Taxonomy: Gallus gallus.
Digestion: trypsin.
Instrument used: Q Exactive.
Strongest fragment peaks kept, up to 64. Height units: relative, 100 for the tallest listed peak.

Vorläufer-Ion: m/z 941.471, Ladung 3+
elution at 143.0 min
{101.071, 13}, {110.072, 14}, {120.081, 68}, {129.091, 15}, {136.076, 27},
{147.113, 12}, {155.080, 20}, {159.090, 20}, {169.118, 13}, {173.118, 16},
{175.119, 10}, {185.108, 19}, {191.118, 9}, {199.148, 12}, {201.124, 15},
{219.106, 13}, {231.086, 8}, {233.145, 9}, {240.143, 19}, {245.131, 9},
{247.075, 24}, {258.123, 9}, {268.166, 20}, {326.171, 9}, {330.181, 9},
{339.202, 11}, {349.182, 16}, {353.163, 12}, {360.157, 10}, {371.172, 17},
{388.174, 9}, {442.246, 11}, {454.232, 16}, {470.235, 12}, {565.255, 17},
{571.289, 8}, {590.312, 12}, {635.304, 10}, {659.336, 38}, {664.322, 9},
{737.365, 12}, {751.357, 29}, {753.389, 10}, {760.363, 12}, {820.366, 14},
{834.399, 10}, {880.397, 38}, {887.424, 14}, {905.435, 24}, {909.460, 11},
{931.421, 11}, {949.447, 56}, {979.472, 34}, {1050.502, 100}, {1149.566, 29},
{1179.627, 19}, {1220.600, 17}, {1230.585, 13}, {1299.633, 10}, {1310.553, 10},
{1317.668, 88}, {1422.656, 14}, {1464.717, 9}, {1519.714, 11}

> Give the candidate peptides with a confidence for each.
TSGELFAQAPVEQFPGIAVESVTDSSR
Posterior probability: 0.90

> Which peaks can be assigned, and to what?
Q immonium at 101.07, F immonium at 120.08, int(PG) at 155.08, y1 at 175.12, int(VT) at 201.12, int(APV) at 268.17, int(PVE) at 326.17, int(PGIA) at 339.20, y3 at 349.18, int(PVEQ) at 454.23, y5 at 565.26, b6 at 635.30, y13++ at 659.34, y6 at 664.32, y7 at 751.36, b8 at 834.40, y8 at 880.40, b9-H2O at 887.42, b9 at 905.44, y9 at 979.47, y10 at 1050.50, y12 at 1220.60, b12 at 1230.59, y13-H2O at 1299.63, y13 at 1317.67, y14 at 1464.72
Probable second peptide in the scan: MDLPSWVTPDVMTQMK, 2+, precursor 939.94. Ions: y1 at 147.11, b2 at 247.08, b3 at 360.16, y6 at 737.37, y8 at 949.45, y10 at 1149.57, y13 at 1519.71